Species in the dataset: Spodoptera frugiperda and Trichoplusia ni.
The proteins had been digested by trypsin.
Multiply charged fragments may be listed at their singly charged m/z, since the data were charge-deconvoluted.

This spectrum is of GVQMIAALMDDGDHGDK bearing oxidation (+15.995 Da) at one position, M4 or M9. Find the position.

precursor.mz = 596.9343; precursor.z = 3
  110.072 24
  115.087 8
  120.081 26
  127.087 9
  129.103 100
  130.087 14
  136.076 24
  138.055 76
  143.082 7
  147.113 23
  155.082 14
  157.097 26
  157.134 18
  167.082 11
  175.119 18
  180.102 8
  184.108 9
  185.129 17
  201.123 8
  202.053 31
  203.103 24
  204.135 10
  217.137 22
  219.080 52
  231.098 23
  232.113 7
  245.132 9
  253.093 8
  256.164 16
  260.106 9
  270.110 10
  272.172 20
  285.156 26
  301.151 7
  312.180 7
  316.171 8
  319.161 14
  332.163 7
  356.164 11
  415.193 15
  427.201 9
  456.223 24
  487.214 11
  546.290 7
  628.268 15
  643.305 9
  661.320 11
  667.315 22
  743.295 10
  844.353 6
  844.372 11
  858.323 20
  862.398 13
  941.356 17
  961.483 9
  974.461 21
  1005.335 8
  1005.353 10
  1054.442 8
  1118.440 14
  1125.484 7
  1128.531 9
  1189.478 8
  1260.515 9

The modification is located at M9, i.e. GVQMIAALM[Oxidation]DDGDHGDK. Supporting ion data: y9 at 1005.353, y10 at 1118.440 and y12 at 1260.515. Fit: M9, not M4.

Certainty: 99%
Annotated peaks:
110.072 H immonium
129.103 a2
130.087 y1-NH3
147.113 y1
157.097 b2
256.164 int. IAA
285.156 b3
301.151 y3-H2O
316.171 int. MIA
319.161 y3
332.163 int. ALM[Oxidation]
456.223 y4
628.268 y6
743.295 y7
858.323 y8
941.356 y9-CH4SO
1005.353 y9
1054.442 y10-CH4SO
1118.440 y10
1125.484 y11-CH4SO
1189.478 y11
1260.515 y12